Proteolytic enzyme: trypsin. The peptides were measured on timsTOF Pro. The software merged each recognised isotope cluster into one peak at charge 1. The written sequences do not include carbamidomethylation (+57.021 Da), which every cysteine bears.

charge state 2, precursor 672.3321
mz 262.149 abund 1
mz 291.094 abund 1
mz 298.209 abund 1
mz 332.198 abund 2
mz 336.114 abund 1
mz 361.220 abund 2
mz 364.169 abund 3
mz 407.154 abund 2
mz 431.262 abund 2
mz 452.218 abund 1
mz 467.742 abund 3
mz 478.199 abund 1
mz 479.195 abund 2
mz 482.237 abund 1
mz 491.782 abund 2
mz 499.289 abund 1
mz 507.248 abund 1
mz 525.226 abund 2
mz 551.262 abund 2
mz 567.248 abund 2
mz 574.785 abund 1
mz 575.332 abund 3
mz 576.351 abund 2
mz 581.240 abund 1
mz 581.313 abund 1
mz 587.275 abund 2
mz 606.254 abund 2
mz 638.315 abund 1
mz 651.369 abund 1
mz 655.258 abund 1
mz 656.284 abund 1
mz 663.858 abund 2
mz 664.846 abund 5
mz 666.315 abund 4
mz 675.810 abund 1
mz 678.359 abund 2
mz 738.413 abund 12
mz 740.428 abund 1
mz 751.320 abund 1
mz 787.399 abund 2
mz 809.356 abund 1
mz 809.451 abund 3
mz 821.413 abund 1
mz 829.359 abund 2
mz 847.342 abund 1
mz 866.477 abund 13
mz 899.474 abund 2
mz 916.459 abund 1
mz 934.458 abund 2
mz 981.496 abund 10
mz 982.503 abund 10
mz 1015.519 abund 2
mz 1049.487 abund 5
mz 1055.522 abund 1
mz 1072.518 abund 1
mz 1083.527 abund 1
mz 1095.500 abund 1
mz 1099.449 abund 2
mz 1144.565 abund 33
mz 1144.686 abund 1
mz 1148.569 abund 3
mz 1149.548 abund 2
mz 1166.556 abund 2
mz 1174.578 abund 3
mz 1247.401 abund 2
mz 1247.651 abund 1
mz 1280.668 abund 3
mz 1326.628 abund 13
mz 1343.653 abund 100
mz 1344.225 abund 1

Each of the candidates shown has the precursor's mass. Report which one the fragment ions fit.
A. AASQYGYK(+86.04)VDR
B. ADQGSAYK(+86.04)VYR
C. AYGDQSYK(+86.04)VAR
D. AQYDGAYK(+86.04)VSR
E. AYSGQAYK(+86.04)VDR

Answer: D (AQYDGAYK(+86.04)VSR). Number of matched b and y ions: 0 for A, 0 for B, 2 for C, 9 for D and 0 for E.

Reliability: fairly high
Annotation: 262.149 y2 | 361.220 y3 | 407.154 int. QYD | 478.199 b4 | 606.254 b6 | 738.413 y5 | 809.451 y6 | 866.477 y7 | 981.496 y8 | 982.503 y8 13C | 1144.565 y9 | 1343.653 prec